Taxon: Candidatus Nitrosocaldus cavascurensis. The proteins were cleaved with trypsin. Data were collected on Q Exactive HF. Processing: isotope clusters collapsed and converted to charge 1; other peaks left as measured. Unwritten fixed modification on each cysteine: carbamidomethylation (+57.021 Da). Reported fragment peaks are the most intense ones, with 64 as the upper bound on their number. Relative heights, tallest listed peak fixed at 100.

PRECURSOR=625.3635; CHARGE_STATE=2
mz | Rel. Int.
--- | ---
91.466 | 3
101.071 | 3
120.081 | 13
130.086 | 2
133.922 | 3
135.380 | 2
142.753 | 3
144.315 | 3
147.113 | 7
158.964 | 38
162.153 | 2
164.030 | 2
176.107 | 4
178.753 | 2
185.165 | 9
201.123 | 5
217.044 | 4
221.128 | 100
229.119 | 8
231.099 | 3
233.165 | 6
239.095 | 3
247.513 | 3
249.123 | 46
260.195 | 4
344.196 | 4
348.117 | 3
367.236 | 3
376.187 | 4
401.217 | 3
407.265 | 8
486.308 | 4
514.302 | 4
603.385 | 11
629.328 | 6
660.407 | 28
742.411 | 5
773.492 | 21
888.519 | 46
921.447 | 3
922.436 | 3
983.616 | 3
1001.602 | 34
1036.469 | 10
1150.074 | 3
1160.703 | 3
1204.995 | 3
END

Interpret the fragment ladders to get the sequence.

Converting the precursor at m/z 625.3635 (2+) to neutral mass gives 1248.712 Da.

y series (read from the C-terminus; start 19.018, water plus a proton):
y1 147.113: +128.095 = K
y2 260.195: +113.082 = L/I
y3 407.265: +147.070 = F
y5 603.385: +196.120 = tentatively P + V, order unknown
y6 660.407: +57.022 = G
y7 773.492: +113.085 = L/I
y8 888.519: +115.027 = D
y9 1001.602: +113.083 = L/I
MH+ exceeds the last y ion by 248.12, corresponding to tentatively F + T, order unknown

What the steps support is [gap 248.12]LDLG[gap 196.120]FLK; they leave the rest open. Mass does not tell L from I, so L stands for either.

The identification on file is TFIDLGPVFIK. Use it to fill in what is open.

248.12: TF, 248.116 by calculation
196.120: PV, 196.121 by calculation
Calculated mass 1248.712 Da; observed 1248.712 Da.

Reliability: 99%
What each peak is: 147.113 = y1, 260.195 = y2, 407.265 = y3, 603.385 = y5, 660.407 = y6, 773.492 = y7, 888.519 = y8, 1001.602 = y9, 249.123 = b2, 130.086 = y1-17, 344.196 = b3-18, 629.328 = b6-18, 221.128 = a2, 201.123 = int ID-28, 229.119 = int ID, 367.236 = int LGPV, 376.187 = int FID, 401.217 = int GPVF, 120.081 = imm(F)